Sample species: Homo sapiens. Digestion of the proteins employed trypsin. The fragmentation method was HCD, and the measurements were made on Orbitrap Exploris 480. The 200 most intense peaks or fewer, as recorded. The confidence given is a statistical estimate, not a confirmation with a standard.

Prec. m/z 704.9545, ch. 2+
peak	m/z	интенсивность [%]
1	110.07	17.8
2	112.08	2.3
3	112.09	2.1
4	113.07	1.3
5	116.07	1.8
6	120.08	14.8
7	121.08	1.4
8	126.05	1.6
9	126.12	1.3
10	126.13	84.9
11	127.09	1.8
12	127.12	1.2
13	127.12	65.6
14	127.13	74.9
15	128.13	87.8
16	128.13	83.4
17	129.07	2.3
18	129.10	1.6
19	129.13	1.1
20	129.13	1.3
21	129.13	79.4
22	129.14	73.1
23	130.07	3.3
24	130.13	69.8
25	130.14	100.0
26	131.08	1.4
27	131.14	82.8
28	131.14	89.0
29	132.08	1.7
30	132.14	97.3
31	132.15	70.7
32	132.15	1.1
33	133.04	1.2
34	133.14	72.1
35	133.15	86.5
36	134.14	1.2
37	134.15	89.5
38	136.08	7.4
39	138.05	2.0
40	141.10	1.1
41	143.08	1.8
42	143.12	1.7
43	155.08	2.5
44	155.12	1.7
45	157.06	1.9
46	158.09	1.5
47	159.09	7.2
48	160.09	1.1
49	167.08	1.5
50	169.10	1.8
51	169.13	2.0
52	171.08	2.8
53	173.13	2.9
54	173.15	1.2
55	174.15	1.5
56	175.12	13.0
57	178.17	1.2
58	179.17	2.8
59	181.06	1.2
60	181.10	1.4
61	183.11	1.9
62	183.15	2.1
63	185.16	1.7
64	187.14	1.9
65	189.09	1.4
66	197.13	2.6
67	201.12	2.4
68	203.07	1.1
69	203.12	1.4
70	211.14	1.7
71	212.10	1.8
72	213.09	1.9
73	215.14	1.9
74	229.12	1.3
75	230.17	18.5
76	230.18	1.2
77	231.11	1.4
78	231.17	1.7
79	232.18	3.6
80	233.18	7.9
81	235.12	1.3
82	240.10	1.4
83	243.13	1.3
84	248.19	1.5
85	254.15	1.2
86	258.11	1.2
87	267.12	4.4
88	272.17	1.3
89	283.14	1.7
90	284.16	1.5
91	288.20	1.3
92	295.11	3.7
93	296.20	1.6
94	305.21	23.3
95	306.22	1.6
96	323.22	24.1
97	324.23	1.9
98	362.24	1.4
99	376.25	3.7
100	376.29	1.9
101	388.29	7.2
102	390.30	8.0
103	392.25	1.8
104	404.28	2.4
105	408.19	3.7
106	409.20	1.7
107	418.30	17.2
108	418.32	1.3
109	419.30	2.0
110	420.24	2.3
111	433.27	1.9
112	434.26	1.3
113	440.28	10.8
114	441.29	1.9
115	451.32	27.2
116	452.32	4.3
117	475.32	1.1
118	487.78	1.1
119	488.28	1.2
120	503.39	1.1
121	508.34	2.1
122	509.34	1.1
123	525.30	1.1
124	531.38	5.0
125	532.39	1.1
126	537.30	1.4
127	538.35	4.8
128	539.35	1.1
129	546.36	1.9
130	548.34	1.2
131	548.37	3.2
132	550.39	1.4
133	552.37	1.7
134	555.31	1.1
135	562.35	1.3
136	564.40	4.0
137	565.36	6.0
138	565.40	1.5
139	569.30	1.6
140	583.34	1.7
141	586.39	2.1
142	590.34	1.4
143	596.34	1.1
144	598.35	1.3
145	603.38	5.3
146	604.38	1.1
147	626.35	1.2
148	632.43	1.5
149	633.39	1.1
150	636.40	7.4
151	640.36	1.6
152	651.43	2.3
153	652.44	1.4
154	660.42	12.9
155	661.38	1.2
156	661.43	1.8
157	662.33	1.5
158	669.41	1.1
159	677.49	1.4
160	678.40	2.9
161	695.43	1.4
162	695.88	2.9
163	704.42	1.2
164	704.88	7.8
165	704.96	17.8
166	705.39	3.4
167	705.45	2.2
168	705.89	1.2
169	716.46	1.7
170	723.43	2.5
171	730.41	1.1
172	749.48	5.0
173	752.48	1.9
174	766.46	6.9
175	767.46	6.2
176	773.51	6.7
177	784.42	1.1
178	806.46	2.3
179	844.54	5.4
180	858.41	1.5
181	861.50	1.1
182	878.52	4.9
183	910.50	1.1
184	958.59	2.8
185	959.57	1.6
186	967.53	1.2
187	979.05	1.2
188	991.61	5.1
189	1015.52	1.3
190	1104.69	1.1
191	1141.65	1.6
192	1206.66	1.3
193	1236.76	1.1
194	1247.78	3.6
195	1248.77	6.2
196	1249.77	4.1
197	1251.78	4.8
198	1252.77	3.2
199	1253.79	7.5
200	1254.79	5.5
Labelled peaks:
- 451.32: y1
- 565.36: y2
- 636.40: y3
- 749.48: y4
- 878.52: y5
- 991.61: y6
- 418.30: b1
- 531.38: b2
- 660.42: b3
- 773.51: b4
- 844.54: b5
- 958.59: b6
- 548.34: y2-NH3
- 861.50: y5-NH3
- 390.30: a1
- 503.39: a2
- 632.43: a3
- 704.96: precursor 2+
- 305.21: intact tag
- 126.12: tag reporter
- 126.13: tag reporter
- 127.12: tag reporter
- 127.12: tag reporter
- 127.13: tag reporter
- 128.13: tag reporter
- 128.13: tag reporter
- 129.13: tag reporter
- 129.13: tag reporter
- 129.13: tag reporter
- 129.14: tag reporter
- 130.13: tag reporter
- 130.14: tag reporter
- 131.14: tag reporter
- 131.14: tag reporter
- 132.14: tag reporter
- 132.15: tag reporter
- 132.15: tag reporter
- 133.14: tag reporter
- 133.15: tag reporter
- 134.14: tag reporter
- 134.15: tag reporter
- 306.22: intact tag isotope
- 419.30: b1 isotope
- 452.32: y1 isotope
- 532.39: b2 isotope
- 661.43: b3 isotope
- 705.45: precursor 2+ isotope
Proposed sequence: [TMTpro]-IIEIANK[TMTpro] - 98%
Mods: a TMTpro tag on the N-terminus and a TMTpro tag on K7
Share of listed intensity explained: 78%
Bond coverage: 6 of 6
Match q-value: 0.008
From protein: Myeloid cell nuclear differentiation antigen (MNDA, P41218)
Position in protein: 299-305
Taxon: Homo sapiens